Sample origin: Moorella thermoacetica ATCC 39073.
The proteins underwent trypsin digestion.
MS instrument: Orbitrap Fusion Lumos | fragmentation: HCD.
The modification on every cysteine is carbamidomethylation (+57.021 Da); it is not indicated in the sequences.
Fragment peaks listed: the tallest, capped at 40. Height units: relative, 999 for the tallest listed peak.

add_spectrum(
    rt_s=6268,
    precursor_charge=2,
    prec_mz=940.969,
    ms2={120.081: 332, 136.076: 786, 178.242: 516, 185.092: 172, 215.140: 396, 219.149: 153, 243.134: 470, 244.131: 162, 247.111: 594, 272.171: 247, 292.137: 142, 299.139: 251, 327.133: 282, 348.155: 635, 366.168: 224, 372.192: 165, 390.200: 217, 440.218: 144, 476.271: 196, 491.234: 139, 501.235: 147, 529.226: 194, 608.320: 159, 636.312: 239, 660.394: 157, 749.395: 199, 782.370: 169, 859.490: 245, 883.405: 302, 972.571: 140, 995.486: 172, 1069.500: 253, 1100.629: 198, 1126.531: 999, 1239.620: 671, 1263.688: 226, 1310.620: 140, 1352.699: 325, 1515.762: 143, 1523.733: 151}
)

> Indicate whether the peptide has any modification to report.
Nope.

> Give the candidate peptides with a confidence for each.
TTYYLLGSVTGPHPFPM
Estimated probability: 99%

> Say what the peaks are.
120.081 Imm-F; 136.076 Imm-Y; 185.092 b(2)-H2O+; 244.131 int. GSV; 247.111 y(2)+; 292.137 int. GPH; 299.139 int. YY-CO; 327.133 int. YY; 348.155 b(3)-H2O+; 366.168 b(3)+; 440.218 int. YYL; 491.234 y(4)+; 501.235 a(4)+; 529.226 b(4)+; 749.395 y(14)-H2O++; 782.370 y(7)+; 883.405 y(8)+; 1069.500 y(10)+; 1126.531 y(11)+; 1239.620 y(12)+; 1352.699 y(13)+; 1515.762 y(14)+

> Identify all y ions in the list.
y2, y4, y7, y8, y10, y11, y12, y13 and y14.

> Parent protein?
Tryptophan synthase beta chain (trpB, Q2RIT9), residues 185 to 201; number of other genes with the same peptide: 1.